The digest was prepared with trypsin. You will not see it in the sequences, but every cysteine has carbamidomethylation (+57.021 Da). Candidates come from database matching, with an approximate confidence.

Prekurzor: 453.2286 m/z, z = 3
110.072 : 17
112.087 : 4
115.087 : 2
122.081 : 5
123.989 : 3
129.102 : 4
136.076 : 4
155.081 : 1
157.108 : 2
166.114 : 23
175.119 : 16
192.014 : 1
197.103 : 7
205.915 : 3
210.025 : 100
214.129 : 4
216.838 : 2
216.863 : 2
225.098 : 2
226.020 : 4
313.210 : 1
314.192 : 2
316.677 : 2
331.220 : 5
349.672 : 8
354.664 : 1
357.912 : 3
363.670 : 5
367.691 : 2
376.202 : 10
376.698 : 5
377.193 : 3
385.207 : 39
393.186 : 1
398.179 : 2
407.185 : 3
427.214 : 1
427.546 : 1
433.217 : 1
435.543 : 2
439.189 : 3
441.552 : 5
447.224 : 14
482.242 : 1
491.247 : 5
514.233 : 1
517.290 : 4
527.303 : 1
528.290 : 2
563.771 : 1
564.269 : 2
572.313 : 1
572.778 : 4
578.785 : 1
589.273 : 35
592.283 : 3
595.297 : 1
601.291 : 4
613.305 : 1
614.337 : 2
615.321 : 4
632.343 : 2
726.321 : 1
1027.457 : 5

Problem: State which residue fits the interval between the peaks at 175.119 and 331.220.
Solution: The distance between the peaks is 156.101, which fits the residue mass of arginine (R), 156.101.

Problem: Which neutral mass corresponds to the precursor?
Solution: 1356.664 Da = 3 × (m/z − 1.00728).

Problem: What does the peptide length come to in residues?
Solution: Its length is 11 residues.

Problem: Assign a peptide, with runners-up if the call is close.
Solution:
- GRYPDHSVDRR - 0.99

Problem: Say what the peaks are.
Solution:
110.072  imm. H
112.087  imm. R-NH3
136.076  imm. Y
157.108  y1-H2O
166.114  y2(2+)
175.119  y1
197.103  b2-NH3
214.129  b2
225.098  int HS
313.210  y2-H2O
314.192  y2-NH3
316.677  y5(2+)
331.220  y2
354.664  b6-H2O(2+)
363.670  b6(2+)
376.202  y6-H2O(2+)
377.193  b3
385.207  y6(2+)
398.179  b7-H2O(2+)
407.185  b7(2+)
447.224  precursor-H2O(3+)
482.242  y8-H2O(2+)
491.247  y8(2+)
514.233  b9(2+)
527.303  y4-H2O
528.290  y4-NH3
563.771  y9-H2O(2+)
564.269  y9-NH3(2+)
572.778  y9(2+)
589.273  b5
592.283  b10(2+)
614.337  y5-H2O
615.321  y5-NH3
632.343  y5
1027.457  b9

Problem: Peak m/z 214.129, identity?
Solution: m/z 214.129: b2, the first 2 residues (GR), charge 1+.

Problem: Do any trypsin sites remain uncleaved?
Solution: The number of missed sites is 2: after R2 and R10.

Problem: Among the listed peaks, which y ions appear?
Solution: y1, y2, y5, y6, y8 and y9.

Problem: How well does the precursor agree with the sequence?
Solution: -0.5 ppm, based on a calculated m/z of 453.2288.